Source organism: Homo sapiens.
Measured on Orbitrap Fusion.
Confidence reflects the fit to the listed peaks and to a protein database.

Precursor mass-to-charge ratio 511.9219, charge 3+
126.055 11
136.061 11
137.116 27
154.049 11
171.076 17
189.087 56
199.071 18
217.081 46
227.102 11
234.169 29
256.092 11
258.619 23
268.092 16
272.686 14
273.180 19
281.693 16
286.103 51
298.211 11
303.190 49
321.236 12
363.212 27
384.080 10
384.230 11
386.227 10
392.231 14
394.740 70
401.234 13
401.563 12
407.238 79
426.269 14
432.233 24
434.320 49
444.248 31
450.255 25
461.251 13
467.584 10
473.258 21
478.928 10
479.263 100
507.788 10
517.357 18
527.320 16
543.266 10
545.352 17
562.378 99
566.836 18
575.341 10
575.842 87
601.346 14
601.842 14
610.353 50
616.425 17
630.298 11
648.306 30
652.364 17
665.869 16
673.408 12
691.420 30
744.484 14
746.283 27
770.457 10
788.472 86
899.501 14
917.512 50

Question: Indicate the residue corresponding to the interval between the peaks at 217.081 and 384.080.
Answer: That is a gap of 166.999, so it matches serine (S) with phosphorylation (residue mass 166.998).

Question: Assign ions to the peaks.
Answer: 137.116 y1-H2O | 189.087 a2 | 199.071 b2-H2O | 217.081 b2 | 227.102 internal EP | 234.169 internal PK[Label:13C(6)15N(2)] | 273.180 y4-NH3²⁺ | 281.693 y4²⁺ | 286.103 b3-H3PO4 | 321.236 y2 | 363.212 internal PK[Label:13C(6)15N(2)]E | 384.080 b3 | 384.230 y9³⁺ | 386.227 y6-NH3²⁺ | 394.740 y6²⁺ | 434.320 y3 | 450.255 y7-H2O²⁺ | 479.263 precursor-H3PO4³⁺ | 527.320 y8²⁺ | 545.352 y4-NH3 | 562.378 y4 | 566.836 y9-H2O²⁺ | 575.842 y9²⁺ | 610.353 y10-H3PO4²⁺ | 648.306 b6-H3PO4 | 673.408 y5-H2O | 691.420 y5 | 746.283 b6 | 770.457 y6-H2O | 788.472 y6 | 899.501 y7-H2O | 917.512 y7

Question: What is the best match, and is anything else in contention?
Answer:
- SES[Phospho]PK[Label:13C(6)15N(2)]EPEQLR[Label:13C(6)15N(4)]K[Label:13C(6)15N(2)] | near certain